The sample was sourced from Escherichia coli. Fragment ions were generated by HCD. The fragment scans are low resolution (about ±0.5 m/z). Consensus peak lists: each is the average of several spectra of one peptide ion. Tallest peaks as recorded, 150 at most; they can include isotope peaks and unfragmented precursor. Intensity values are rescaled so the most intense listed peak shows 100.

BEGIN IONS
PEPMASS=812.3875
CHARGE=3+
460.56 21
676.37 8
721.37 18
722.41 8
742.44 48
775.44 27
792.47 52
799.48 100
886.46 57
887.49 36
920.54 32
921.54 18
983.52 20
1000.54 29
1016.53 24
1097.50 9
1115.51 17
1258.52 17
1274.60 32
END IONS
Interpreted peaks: y8 742.44, y9 799.48, y10 886.46, y11 1000.54, y13 1274.60, b6 721.37, b7 792.47, b8 920.54, y11-NH3 983.52, y12-NH3 1097.50, b9-NH3 1016.53, b13^2 or b7-NH3 775.44, b6 13C 722.41, y10 13C 887.49, b8 13C 921.54
Proposed peptide: QDLHNLAQLQC[Carbamidomethyl]NNSGPDAAAAAR
How sure: 0.90
Mods: carbamidomethylation on C11
Matched intensity: 89%
Backbone bonds with an ion: 8 of 22
Species: Escherichia coli